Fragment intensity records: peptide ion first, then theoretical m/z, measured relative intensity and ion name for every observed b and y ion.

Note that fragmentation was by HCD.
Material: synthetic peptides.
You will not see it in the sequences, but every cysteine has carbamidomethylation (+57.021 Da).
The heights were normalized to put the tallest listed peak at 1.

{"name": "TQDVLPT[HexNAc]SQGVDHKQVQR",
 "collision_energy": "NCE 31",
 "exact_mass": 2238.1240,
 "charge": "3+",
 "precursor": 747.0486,
 "productMz": [175.12,230.11,303.18,345.14,402.25,444.21,530.30,557.29,641.34,658.40,795.46,841.93,898.47,910.49,1005.52,1066.58,1281.67],
 "I": [0.140,0.750,0.060,1.000,0.050,0.630,0.170,0.190,0.140,0.130,0.470,0.560,0.300,0.170,0.200,0.170,0.050],
 "annotation": ["y1","b2","y2","b3","y3","b4","y4","b5","y11²⁺","y5","y6","y13²⁺","y14²⁺","y7","y16²⁺","y9","y11"]}

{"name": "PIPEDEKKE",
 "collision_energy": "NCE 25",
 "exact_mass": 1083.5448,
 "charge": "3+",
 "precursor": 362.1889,
 "productMz": [148.06,211.14,267.15,276.16,324.66,404.25,437.71,469.25,494.25,533.29,648.32,777.36,874.42],
 "I": [0.060,0.130,0.050,0.040,0.060,0.060,1.000,0.030,0.050,0.040,0.160,0.110,0.030],
 "annotation": ["y1","b2","y4²⁺","y2","y5²⁺","y3","y7²⁺","b8²⁺","y8²⁺","y4","y5","y6","y7"]}

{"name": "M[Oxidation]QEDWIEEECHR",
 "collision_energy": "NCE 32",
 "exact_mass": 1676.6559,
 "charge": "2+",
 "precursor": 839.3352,
 "productMz": [175.12,276.10,312.18,405.14,472.21,486.71,520.17,579.75,601.25,637.27,701.79,706.25,730.29,819.33,859.34,972.42,1158.50,1273.53,1402.57,1530.63],
 "I": [0.240,0.390,0.130,0.240,0.240,0.010,0.290,0.040,0.260,0.030,0.040,0.100,0.390,0.030,1.000,0.650,0.480,0.430,0.370,0.030],
 "annotation": ["y1","b2","y2","b3","y3","y7²⁺","b4","y8²⁺","y4","y9²⁺","y10²⁺","b5","y5","b6","y6","y7","y8","y9","y10","y11"]}

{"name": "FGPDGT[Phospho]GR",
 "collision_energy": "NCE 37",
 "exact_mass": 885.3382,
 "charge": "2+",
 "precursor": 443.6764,
 "productMz": [175.12,205.10,232.14,302.15,341.63,370.14,585.20,682.26,739.28],
 "I": [0.680,0.400,1.000,0.070,0.900,0.120,0.770,0.120,0.230],
 "annotation": ["y1","b2","y2","b3","y6²⁺","y7²⁺","y5","y6","y7"]}

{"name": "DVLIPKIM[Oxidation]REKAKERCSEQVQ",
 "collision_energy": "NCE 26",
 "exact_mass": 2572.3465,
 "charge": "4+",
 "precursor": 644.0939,
 "productMz": [147.08,215.10,246.14,328.19,441.27,606.34,691.04,711.70,734.06,749.40,776.74,787.09,809.77,1067.05,1164.61],
 "I": [0.947,0.316,0.211,0.509,0.088,0.035,0.053,0.614,0.088,0.175,1.000,0.438,0.965,0.053,0.053],
 "annotation": ["y1","b2","y2","b3","b4","b10²⁺","b17³⁺","y17³⁺","b18³⁺","y18³⁺","b19³⁺","y19³⁺","b20³⁺","y17²⁺","b19²⁺"]}

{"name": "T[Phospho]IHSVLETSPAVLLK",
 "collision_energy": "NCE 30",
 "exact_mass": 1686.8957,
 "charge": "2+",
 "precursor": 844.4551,
 "productMz": [147.11,260.20,373.28,640.44,697.41,753.95,828.52,957.56,1070.65,1169.71,1256.75],
 "I": [0.260,0.180,0.230,0.160,1.000,0.150,0.300,0.500,0.860,0.330,0.870],
 "annotation": ["y1","y2","y3","y6","y13²⁺","y14²⁺","y8","y9","y10","y11","y12"]}

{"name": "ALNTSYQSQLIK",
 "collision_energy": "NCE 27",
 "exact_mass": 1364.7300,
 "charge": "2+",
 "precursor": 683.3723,
 "productMz": [147.11,185.13,260.20,299.17,373.28,400.22,487.25,501.34,534.29,588.37,591.31,647.85,650.31,716.43,778.37,865.41,879.49,966.53,993.46,1067.57,1106.55,1181.62,1219.63],
 "I": [0.270,0.450,0.160,0.240,0.130,0.150,0.050,0.070,0.040,0.320,0.140,0.040,0.020,0.370,0.020,0.010,0.730,1.000,0.030,0.580,0.040,0.580,0.030],
 "annotation": ["y1","b2","y2","b3","y3","b4","b5","y4","y9²⁺","y5","y10²⁺","y11²⁺","b6","y6","b7","b8","y7","y8","b9","y9","b10","y10","b11"]}

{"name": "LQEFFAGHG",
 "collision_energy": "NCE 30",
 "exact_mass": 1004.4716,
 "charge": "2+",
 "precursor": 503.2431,
 "productMz": [213.10,242.15,270.12,318.15,341.16,371.19,446.70,488.23,518.26,635.29,764.34,892.39],
 "I": [0.400,0.690,0.400,0.050,0.330,0.170,0.050,0.390,0.030,0.360,1.000,0.100],
 "annotation": ["y2","b2","y3","y6²⁺","y4","b3","y8²⁺","y5","b4","y6","y7","y8"]}

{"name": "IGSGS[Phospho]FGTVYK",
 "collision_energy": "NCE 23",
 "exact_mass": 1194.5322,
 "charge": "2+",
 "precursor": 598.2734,
 "productMz": [147.11,171.11,258.14,310.18,409.24,513.22,541.73,567.31,714.38,881.38,938.40,1025.43,1082.46],
 "I": [0.260,0.570,0.170,0.480,0.060,0.460,0.370,0.200,0.260,0.150,0.190,0.410,1.000],
 "annotation": ["y1","b2","b3","y2","y3","y9²⁺","y10²⁺","y5","y6","y7","y8","y9","y10"]}

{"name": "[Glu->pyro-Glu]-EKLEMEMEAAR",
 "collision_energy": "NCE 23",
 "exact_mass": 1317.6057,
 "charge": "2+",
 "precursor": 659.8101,
 "productMz": [175.12,240.13,246.16,317.19,353.22,446.24,482.26,577.28,613.30,706.32,742.34,837.36,966.40,1079.49],
 "I": [0.250,0.570,0.090,0.250,0.440,0.270,0.440,0.540,0.400,0.710,0.230,1.000,0.610,0.500],
 "annotation": ["y1","b2","y2","y3","b3","y4","b4","y5","b5","y6","b6","y7","y8","y9"]}